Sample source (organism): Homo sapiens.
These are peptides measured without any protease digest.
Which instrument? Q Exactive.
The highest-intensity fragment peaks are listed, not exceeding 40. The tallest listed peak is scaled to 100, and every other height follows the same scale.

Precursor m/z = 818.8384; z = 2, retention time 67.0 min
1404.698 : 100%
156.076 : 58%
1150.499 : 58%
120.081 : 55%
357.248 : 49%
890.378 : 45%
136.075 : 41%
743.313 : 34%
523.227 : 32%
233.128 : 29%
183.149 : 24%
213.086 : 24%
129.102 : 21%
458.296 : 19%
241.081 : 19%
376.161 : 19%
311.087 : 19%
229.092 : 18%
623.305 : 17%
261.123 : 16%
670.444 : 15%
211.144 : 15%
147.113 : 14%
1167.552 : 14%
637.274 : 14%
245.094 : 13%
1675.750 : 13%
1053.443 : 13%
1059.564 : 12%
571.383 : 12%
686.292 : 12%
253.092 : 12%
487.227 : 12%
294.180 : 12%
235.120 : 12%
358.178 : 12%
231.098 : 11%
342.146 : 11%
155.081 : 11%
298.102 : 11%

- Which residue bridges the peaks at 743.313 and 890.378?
  The gap equals 147.065 and corresponds to phenylalanine (F), which has a residue mass of 147.068.

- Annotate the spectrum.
  156.08 y1 +H, 376.16 y3 +GY, 523.23 y4 +F, 686.29 y5 +Y, 743.31 y6 +G, 890.38 y7 +F, 1053.44 y8 +Y, 1150.50 y9 +P, 241.08 b2-H2O, 298.10 b3-H2O, 231.10 a2, 229.09 internal GGN, 233.13 internal PY-CO, 261.12 internal PY, 120.08 Imm-F, 136.08 Imm-Y

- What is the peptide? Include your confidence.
  EEGGNPYFGYFGYH
Estimated confidence: almost certain, 99%

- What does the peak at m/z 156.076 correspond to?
  m/z 156.076, ion y1, the last residue (H), charge 1+.

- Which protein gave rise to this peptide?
  Enamelin (ENAM, Q9NRM1), residues 193 to 206.

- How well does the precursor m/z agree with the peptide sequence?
  The error is -0.5 ppm, given a calculated m/z of 818.8388.